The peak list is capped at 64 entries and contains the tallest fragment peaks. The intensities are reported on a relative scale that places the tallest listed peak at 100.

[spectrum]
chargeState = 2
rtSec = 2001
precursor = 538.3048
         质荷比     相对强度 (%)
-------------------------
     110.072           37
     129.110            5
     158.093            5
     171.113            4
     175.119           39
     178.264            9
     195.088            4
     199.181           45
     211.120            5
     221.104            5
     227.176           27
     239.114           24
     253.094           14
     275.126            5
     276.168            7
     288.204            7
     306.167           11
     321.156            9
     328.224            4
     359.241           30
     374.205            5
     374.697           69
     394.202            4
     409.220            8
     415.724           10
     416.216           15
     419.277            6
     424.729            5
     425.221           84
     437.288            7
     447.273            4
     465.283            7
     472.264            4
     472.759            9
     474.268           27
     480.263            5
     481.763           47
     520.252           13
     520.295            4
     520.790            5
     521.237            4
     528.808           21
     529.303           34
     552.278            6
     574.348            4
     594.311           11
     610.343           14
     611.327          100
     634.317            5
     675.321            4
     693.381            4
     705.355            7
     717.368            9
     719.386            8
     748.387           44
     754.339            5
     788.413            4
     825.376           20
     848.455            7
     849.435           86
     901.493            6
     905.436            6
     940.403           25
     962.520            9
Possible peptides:
  ILTHHN(deam)ALR - 99%
Cleavages seen: 8 of 8
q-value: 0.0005
Source protein: Adenylosuccinate synthetase (purA, Q2K4X9)
Position in protein: 167-175
Measured neutral mass: 1074.595 Da
Residues whose order the peaks leave open: none
Ion assignments: y_1 +R 175.119, y_2 +L 288.204, y_3 +A 359.241, y_4 +N(deam) 474.268, y_5 +H 611.327, y_5++ 306.167, y_6 +H 748.387, y_6++ 374.697, y_7 +T 849.435, y_7++ 425.221, y_8 +L 962.520, y_8++ 481.763, b_2 +IL 227.176, b_3 +T 328.224, b_4 +H 465.283, b_6 +HN(deam) 717.368, b_7 +A 788.413, b_8 +L 901.493, y_1-NH3 158.093, y_7-H2O++ 416.216, y_8-H2O++ 472.759, b_4-H2O 447.273, a_2 199.181, a_4 437.288, p-H2O++ 529.303, int(TH-CO) 211.120, int(TH-H2O) 221.104, int(TH) 239.114, int(HN(deam)) 253.094, int(HH) 275.126, immonium H 110.072

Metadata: The biological material was derived from Rhizobium etli CFN 42. enzyme=trypsin. Mass spectrometer: LTQ. Fragmentation method: HCD.